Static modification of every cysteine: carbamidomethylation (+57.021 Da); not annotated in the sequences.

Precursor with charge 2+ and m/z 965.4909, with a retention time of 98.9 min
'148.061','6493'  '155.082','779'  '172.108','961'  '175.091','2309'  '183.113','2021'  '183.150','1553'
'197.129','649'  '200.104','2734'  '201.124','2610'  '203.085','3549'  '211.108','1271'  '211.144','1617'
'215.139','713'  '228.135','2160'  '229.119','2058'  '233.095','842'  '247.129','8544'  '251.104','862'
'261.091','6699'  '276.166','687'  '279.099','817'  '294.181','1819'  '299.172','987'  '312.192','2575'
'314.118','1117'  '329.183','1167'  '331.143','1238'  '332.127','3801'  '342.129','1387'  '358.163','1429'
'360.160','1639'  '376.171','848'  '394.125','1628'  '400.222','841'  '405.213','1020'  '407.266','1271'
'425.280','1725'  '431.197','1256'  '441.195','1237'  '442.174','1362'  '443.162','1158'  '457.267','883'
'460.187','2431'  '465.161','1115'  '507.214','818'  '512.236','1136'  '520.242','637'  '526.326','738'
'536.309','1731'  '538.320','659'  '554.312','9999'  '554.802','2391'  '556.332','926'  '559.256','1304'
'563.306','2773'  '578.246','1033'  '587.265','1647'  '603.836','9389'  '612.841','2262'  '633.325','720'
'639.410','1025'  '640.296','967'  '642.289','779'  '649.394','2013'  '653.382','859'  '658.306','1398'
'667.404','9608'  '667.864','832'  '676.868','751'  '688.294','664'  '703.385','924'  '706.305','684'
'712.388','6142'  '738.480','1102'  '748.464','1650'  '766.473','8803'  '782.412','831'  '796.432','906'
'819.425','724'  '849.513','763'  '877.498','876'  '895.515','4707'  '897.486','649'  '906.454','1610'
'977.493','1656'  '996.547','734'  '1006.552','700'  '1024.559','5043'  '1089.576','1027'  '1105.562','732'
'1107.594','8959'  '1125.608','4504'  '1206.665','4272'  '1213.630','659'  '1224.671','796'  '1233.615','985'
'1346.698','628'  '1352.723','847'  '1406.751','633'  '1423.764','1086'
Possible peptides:
- PLTLELVEETVQAMEVE, 99%
Molecular formula: C84H140N18O31S | Calculated monoisotopic mass: 1928.9653 Da | Precursor mass error: +1.0 ppm | Intensity explained: 70% | Cleavages seen: 15 of 16 | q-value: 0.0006 | From protein: Proteasome subunit beta type-10 (PSMB10, P40306) | Position in protein: 257-273 | Species: Homo sapiens | Measured neutral mass: 1928.967 Da | Residues whose order the peaks leave open: P1-L2
Ion assignments: y1 (148.061), QA-28 internal (172.108), AM-28 internal (175.091), TV-18 internal (183.113), a2 (183.150), LT-18 internal (197.129), QA internal (200.104), TV internal (201.124), AM internal (203.085), b2 (211.144), LT internal (215.139), VQ internal (228.135), y2-18 (229.119), ME-28 internal (233.095), y2 (247.129), ME internal (261.091), b3-18 (294.181), VQA internal (299.172), b3 (312.192), AME-18 internal (314.118), TVQ internal (329.183), QAM internal (331.143), AME internal (332.127), y3-18 (358.163), MEV internal (360.160), y3 (376.171), TVQA internal (400.222), b4-18 (407.266), b4 (425.280), AMEV internal (431.197), LTLE internal (457.267), QAME internal (460.187), y4 (507.214), a5 (526.326), b5-18 (536.309), b5 (554.312), y5 (578.246), a6 (639.410), b6-18 (649.394), b6 (667.404), y6-18 (688.294), y6 (706.305), a7 (738.480), b7-18 (748.464), b7 (766.473), b8-18 (877.498), b8 (895.515), b9-18 (1006.552), b9 (1024.559), b10-18 (1107.594), b10 (1125.608), b11-18 (1206.665), b11 (1224.671), b12 (1352.723), b13-17 (1406.751), b13 (1423.764)

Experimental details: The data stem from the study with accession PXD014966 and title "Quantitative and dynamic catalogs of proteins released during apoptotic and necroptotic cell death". The sample was obtained from Homo sapiens. Proteins were subjected to digestion with trypsin. MS2 fragmentation method: HCD.